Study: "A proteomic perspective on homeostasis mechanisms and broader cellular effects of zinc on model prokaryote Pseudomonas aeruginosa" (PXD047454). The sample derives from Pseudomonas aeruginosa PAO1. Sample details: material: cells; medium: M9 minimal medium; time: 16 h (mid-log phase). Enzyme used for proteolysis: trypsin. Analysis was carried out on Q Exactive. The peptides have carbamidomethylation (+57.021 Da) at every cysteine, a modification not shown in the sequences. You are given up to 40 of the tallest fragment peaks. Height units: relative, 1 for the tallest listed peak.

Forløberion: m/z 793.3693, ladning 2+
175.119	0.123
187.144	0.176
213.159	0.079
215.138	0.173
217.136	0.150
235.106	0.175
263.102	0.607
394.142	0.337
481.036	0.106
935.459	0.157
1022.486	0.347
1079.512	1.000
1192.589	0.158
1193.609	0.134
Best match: FDMIGSGMTLTQER (90%)
Formula: C66H108N18O23S2
Theoretical neutral mass: 1584.7276 Da
Explained intensity: 87%
Cleavages seen: 6 of 13
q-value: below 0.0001
Source protein: Probable binding protein component of ABC transporter (PA5076, Q9HUA7)
Position in protein: 94-107
Taxon: Pseudomonas aeruginosa
Observed mass: 1584.724 Da
Ions assigned:
175.12,y1
935.46,y8
1022.49,y9
1079.51,y10
1192.59,y11
263.10,b2
394.14,b3
235.11,a2
187.14,int. TL-28
215.14,int. TL